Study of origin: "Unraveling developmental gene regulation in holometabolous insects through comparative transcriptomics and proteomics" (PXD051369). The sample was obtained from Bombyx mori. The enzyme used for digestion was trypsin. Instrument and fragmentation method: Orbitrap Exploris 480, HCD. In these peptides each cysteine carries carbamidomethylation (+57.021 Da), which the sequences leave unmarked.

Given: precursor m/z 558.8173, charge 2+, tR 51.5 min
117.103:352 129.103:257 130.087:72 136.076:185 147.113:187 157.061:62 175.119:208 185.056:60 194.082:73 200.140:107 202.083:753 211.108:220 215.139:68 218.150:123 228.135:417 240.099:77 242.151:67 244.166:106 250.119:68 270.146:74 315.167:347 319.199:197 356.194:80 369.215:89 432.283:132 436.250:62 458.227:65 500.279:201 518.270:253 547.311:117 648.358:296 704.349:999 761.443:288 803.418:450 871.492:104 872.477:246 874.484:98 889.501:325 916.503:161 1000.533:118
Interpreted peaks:
147.113	y1
218.150	y2
319.199	y3
432.283	y4
547.311	y5
648.358	y6
761.443	y7
889.501	y8
228.135	b2
356.194	b3
129.103	y1-H2O
130.087	y1-NH3
871.492	y8-H2O
872.477	y8-NH3
436.250	y8-H2O²⁺
1000.533	y9-NH3
500.279	y9-H2O²⁺
211.108	b2-NH3
200.140	a2
215.139	LT internal
242.151	QL internal
458.227	QLTD internal
Proposed peptides:
* VQQLTDITAK	0.99
Modifications: none; Formula: C48H85N13O17; Error: +1.3 ppm; Explained intensity: 46%; Cleavages seen: 8 of 9; Protein match: Tumor suppressor candidate 3 (A0A8R2M0A9); Location: 31-40; Protein's organism: Bombyx mori; Neutral mass: 1115.620 Da; Order taken from the database: V1-Q2
Apparently also in the isolation window: SNLVWSQQR, 2+, precursor 559.29. Ions: y1 175.119, b2 202.083, b3 315.167, y4 518.270, y5 704.349, y6 803.418, y7 916.503